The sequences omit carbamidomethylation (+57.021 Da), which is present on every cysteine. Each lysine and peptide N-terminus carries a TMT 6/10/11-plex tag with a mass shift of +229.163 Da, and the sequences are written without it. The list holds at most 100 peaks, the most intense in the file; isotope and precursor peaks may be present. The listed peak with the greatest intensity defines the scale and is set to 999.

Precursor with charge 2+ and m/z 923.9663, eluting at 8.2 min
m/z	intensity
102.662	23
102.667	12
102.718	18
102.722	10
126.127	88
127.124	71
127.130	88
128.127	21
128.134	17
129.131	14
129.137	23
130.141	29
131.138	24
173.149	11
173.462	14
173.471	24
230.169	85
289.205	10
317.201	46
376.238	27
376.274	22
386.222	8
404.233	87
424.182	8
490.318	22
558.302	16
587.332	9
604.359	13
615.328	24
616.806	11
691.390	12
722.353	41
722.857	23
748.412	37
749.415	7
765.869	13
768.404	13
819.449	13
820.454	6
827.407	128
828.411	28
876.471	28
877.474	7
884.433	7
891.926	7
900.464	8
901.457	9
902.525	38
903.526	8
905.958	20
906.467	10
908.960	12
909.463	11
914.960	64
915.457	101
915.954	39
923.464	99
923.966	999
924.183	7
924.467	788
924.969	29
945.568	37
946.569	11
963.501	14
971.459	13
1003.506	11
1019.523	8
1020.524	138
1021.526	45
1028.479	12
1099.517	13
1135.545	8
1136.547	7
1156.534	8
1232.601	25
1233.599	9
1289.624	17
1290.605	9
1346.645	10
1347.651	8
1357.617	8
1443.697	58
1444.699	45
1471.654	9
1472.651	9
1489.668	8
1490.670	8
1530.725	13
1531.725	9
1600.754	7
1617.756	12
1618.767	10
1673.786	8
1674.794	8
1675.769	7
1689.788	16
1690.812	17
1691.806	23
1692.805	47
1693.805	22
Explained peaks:
m/z 376.274: y1 +K
m/z 490.318: y2 +N
m/z 604.359: y3 +N
m/z 691.390: y4 +S
m/z 748.412: y5 +G
m/z 819.449: y6 +A
m/z 876.471: y7 +G
m/z 963.501: y8 +S
m/z 1020.524: y9 +G
m/z 1135.545: y10 +D
m/z 1232.601: y11 +P
m/z 616.806: y11^2
m/z 1289.624: y12 +G
m/z 1346.645: y13 +G
m/z 1443.697: y14 +P
m/z 722.353: y14^2
m/z 1530.725: y15 +S
m/z 765.869: y15^2
m/z 317.201: b1 +S
m/z 404.233: b2 +S
m/z 558.302: b4 +PG
m/z 615.328: b5 +G
m/z 827.407: b7 +PD
m/z 884.433: b8 +G
m/z 971.459: b9 +S
m/z 1028.479: b10 +G
m/z 1099.517: b11 +A
m/z 1156.534: b12 +G
m/z 1357.617: b14 +SN
m/z 1471.654: b15 +N
m/z 587.332: y3-NH3
m/z 1003.506: y9-NH3
m/z 386.222: b2-H2O
m/z 289.205: a1
m/z 376.238: a2
m/z 914.960: precursor-H2O^2
m/z 915.457: precursor-NH3^2
m/z 923.966: precursor^2
m/z 424.182: internal PGGPD
m/z 230.169: whole tag
m/z 126.127: reporter
m/z 127.124: reporter
m/z 127.130: reporter
m/z 128.127: reporter
m/z 128.134: reporter
m/z 129.131: reporter
m/z 129.137: reporter
m/z 130.141: reporter
m/z 131.138: reporter
m/z 722.857: y14^2 13C
m/z 749.415: y5 13C
m/z 820.454: y6 13C
m/z 828.411: b7 13C
m/z 877.474: y7 13C
m/z 915.954: precursor-NH3^2 13C
m/z 924.467: precursor^2 13C
m/z 924.969: precursor^2 13C2
m/z 1021.526: y9 13C
m/z 1136.547: y10 13C
m/z 1233.599: y11 13C
m/z 1347.651: y13 13C
m/z 1444.699: y14 13C
m/z 1472.651: b15 13C
m/z 1531.725: y15 13C
Top candidate: SSPGGPDGSGAGSNNK
Confidence: almost certain, 99%
Other possibilities: none close
Chemical formula: C69[13C]8H125N21[15N]2O29; Precursor error: -2.3 ppm; Intensity explained: 86%; Backbone bonds with an ion: 15 of 15; Residues the ladder does not order: none

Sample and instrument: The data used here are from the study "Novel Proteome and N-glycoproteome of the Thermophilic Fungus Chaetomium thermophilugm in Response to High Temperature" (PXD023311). Organism(s): Thermochaetoides thermophila. Recorded for this sample: strain: CGMCC 3.17990; material: mycelium; medium: CCM medium; time: 3 days growth; temperature: 30, 50 and 55 °C mixed in one TMT set; fraction: 11. Cleavage enzyme: trypsin. Data were collected with HCD fragmentation on Q Exactive Plus.